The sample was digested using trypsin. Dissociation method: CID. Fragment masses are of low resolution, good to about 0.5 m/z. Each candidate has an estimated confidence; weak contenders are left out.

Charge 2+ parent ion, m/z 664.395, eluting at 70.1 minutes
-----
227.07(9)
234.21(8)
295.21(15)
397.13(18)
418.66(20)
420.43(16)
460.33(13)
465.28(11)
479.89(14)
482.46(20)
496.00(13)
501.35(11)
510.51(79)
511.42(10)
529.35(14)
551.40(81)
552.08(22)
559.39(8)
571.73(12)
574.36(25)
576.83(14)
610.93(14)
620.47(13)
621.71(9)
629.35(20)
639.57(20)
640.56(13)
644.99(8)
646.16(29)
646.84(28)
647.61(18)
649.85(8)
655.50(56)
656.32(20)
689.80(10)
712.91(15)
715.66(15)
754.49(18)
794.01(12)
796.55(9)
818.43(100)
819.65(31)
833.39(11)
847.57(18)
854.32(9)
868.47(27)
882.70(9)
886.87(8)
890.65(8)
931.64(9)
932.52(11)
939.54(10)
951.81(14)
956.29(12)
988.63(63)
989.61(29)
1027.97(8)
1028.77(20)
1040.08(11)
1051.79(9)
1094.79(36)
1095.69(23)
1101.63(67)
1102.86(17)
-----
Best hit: ILLGIEDINISK
Estimated confidence: 99%
Molecular formula: C60H106N14O19
Theoretical neutral mass: 1326.7759 Da
Matched intensity: 49%
Bond coverage: 7 of 11
Protein's organism: Butyrivibrio fibrisolvens
Fragment matches: y7 (818.43) | y10²⁺ (551.40) | b5 (510.51) | y10 (1101.63) | y9 (988.63) | precursor-H2O²⁺ (655.50) | b10 (1094.79) | y9 iso1 (989.61) | y5 (574.36) | b10 iso1 (1095.69) | a5 (482.46) | b6 (639.57) | b7 (754.49) | b5 iso1 (511.42) | y8 (931.64) | y2 (234.21)